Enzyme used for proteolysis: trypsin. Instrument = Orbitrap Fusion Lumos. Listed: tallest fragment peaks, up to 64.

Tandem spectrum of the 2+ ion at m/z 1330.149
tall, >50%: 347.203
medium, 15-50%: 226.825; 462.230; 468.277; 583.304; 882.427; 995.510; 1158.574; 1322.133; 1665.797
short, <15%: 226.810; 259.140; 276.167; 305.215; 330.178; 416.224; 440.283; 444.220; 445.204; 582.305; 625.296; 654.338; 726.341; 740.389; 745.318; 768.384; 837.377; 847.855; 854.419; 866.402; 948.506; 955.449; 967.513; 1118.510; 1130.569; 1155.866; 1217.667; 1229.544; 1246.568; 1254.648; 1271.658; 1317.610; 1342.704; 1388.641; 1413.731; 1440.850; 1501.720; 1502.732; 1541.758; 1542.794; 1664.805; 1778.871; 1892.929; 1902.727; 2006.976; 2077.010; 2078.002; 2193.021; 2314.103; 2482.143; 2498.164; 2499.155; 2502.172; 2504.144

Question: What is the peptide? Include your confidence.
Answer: (tmtpro)-YDANNIYLAAQYTQTYN(deam)ATR, probability 99%

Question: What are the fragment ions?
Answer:
ion	m/z
y3	347.203
b2	583.304
b5	882.427
y4	462.230
b6	995.510
b7	1158.574
b1	468.277
y14 13C	1665.797
y12	1388.641
b8	1271.658
y11	1317.610
y14	1664.805
y13 13C	1502.732
y13	1501.720
b3	654.338
b4	768.384
b9	1342.704
a6	967.513
y9	1118.510
y10	1246.568
a1	440.283
y4-H2O	444.220
y8	955.449
y3-NH3	330.178
b10	1413.731
y6	726.341
whole tag	305.215
y4-NH3	445.204
y18	2077.010
y2-NH3	259.140
y2	276.167
y5	625.296
y7-NH3	837.377
a4	740.389
y10-NH3	1229.544

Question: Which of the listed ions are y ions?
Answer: y2, y3, y4, y5, y6, y8, y9, y10, y11, y12, y13, y14 and y18.